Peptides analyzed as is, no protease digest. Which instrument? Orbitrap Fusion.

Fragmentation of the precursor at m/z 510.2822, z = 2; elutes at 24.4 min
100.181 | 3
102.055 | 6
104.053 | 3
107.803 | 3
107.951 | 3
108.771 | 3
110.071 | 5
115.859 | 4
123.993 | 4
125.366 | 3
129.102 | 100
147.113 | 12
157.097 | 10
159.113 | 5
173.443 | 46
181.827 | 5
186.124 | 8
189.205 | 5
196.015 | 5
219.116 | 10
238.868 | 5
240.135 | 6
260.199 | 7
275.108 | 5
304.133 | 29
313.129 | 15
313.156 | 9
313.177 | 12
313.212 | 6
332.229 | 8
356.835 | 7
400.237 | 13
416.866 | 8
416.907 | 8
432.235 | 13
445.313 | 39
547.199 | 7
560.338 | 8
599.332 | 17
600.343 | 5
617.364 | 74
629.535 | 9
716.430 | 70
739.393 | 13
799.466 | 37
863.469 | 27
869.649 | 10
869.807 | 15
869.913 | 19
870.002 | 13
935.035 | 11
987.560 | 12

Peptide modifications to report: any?
Yes; oxidation on M3.

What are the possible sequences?
GVM(+15.99)VGDIGKK
Probability: 0.99
Could also be: n/a

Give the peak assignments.
  147.113 y1+
  332.229 y3+
  445.313 y4+
  560.338 y5+
  617.364 y6+
  716.430 y7+
  863.469 y8+
  432.235 y8++
  157.097 b2+
  304.133 b3+
  799.466 y8-CH4SO+
  400.237 y8-CH4SO++
  240.135 b3-CH4SO+
  129.102 a2+
  186.124 internal GK
  104.053 M immonium